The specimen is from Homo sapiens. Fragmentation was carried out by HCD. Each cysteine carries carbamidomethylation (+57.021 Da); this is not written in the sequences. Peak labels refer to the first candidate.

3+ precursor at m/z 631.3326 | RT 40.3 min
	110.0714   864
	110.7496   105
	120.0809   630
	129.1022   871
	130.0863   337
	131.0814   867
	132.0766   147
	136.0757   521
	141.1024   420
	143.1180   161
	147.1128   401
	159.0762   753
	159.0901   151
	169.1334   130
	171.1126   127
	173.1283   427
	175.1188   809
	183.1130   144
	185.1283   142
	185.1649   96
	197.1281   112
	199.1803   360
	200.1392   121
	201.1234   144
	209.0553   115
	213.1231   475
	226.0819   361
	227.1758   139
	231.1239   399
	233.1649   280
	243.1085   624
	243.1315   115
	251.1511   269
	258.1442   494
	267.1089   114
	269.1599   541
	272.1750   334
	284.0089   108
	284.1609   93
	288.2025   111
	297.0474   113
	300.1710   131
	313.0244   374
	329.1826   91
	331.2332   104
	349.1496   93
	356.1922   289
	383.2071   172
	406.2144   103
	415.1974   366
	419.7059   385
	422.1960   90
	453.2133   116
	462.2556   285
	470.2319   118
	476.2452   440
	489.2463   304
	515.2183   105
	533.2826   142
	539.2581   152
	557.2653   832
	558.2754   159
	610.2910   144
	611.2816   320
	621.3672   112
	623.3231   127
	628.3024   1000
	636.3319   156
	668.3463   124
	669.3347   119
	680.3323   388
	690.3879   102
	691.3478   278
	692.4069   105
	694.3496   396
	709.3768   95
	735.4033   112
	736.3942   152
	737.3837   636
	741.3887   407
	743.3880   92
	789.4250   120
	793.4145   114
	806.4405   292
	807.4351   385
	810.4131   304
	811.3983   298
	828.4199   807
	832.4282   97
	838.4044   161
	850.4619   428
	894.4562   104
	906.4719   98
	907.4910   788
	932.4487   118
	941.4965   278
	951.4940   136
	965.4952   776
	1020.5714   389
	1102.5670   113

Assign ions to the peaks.
269.1599 y2 | 383.2071 y3 | 470.2319 y4 | 557.2653 y5 | 628.3024 y6 | 741.3887 y7 | 828.4199 y8 | 941.4965 y9 | 159.0762 b2 | 258.1442 b3 | 329.1826 b4 | 838.4044 b8 | 419.7059 b8++ | 951.4940 b9 | 476.2452 b9++ | 251.1511 y2-H2O | 453.2133 y4-NH3 | 539.2581 y5-H2O | 610.2910 y6-H2O | 611.2816 y6-NH3 | 810.4131 y8-H2O | 811.3983 y8-NH3 | 462.2556 y9-H2O++ | 894.4562 y17-NH3++ | 691.3478 b7-H2O | 131.0814 a2 | 110.0714 Imm-H

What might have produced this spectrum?
SAVADKHELLSLASSNHL
How sure: 99%

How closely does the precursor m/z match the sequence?
Calc. m/z 631.3339, error -2.1 ppm.

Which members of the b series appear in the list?
b2, b3, b4, b8 and b9.

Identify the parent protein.
Eukaryotic translation initiation factor 3 subunit H (EIF3H, O15372), residues 222 to 239.

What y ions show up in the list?
y2, y3, y4, y5, y6, y7, y8 and y9.